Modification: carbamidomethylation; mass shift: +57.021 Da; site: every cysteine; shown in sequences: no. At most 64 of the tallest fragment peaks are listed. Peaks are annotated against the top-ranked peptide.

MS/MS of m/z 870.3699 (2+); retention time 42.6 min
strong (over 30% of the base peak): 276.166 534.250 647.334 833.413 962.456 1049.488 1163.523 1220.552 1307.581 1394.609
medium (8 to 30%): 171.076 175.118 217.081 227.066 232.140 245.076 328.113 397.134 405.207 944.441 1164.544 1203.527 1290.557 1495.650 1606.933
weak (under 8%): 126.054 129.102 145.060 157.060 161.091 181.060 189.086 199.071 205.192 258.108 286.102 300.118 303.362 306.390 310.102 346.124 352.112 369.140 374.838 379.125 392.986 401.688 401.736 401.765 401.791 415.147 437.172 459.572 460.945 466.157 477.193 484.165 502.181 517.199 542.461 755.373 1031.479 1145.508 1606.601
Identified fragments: 175.118 [y(1)], 276.166 [y(2)], 405.207 [y(3)], 534.250 [y(4)], 647.334 [y(5)], 833.413 [y(6)], 962.456 [y(7)], 1049.488 [y(8)], 1163.523 [y(9)], 1220.552 [y(10)], 1307.581 [y(11)], 1394.609 [y(12)], 1495.650 [y(13)], 245.076 [b(2)], 346.124 [b(3)], 944.441 [y(7)-H2O], 1031.479 [y(8)-H2O], 1145.508 [y(9)-H2O], 1203.527 [y(10)-NH3], 1290.557 [y(11)-NH3], 227.066 [b(2)-H2O], 328.113 [b(3)-H2O], 415.147 [b(4)-H2O], 502.181 [b(5)-H2O], 217.081 [a(2)], 145.060 [int SG], 161.091 [int TS-CO], 171.076 [int TS-H2O], 189.086 [int TS], 517.199 [int NSEW]
Best hit: EDTSSGNSEWIEETR
Posterior probability: 99%
PTMs: none | Molecular formula: C70H106N20O32 | Error: -1.7 ppm | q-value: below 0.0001 | Neutral mass: 1738.725 Da | Order taken from the database: E1-D2

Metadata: Sample origin: Schistosoma mansoni. Experimental condition: material: esophageal fragment of adult worm; time: adult, 45 days after mouse infection. Cleaved with trypsin. Instrument: Q Exactive HF.